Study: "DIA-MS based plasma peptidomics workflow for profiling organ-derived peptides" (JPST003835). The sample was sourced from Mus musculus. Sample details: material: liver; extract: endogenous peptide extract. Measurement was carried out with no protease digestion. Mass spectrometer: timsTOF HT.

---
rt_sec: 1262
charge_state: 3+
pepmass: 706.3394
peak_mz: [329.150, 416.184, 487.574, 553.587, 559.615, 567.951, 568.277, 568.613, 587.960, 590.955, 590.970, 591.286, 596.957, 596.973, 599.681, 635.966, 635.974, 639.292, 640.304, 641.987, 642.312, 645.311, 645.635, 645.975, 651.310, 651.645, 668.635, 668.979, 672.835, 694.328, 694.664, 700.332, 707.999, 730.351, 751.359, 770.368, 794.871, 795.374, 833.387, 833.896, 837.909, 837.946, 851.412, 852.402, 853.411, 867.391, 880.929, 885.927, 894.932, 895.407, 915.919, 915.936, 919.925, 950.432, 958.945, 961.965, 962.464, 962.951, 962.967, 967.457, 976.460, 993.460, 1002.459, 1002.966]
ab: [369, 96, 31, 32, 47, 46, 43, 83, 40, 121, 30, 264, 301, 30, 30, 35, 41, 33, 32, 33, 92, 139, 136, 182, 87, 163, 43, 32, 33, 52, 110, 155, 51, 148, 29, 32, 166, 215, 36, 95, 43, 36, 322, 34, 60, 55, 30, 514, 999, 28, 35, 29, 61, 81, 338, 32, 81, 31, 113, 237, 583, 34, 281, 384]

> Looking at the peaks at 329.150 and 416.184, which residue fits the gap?
That is a gap of 87.034, so it matches serine (S) (residue mass 87.032).

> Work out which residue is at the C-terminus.
Phenylalanine, symbol F.

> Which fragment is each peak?
329.150 y2 +YF, 416.184 y3 +S, 833.896 y13++, 958.945 y15++ +SY, 1002.459 y16++ +S, 672.835 b11++, 730.351 b12++ +D, 794.871 b13++ +E, 851.412 b14++ +L, 894.932 b15++ +S, 976.460 b16++ +Y, 640.304 y5-H2O, 950.432 y15-NH3++, 993.460 y16-H2O++, 885.927 b15-H2O++, 967.457 b16-H2O++, 700.332 precursor-H2O+++, 795.374 b13++ iso1, 1002.966 y16++ iso1

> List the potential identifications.
LSSYQTNKERHDELSYF, probability 99%

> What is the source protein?
Cystatin-B (Cstb, Q62426), residues 82 to 98.

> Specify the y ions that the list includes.
y2, y3, y13, y15 and y16.

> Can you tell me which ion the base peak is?
m/z 894.932 is b15++: the first 15 residues (LSSYQTNKERHDELS), charge 2+.

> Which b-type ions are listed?
b11, b12, b13, b14, b15 and b16.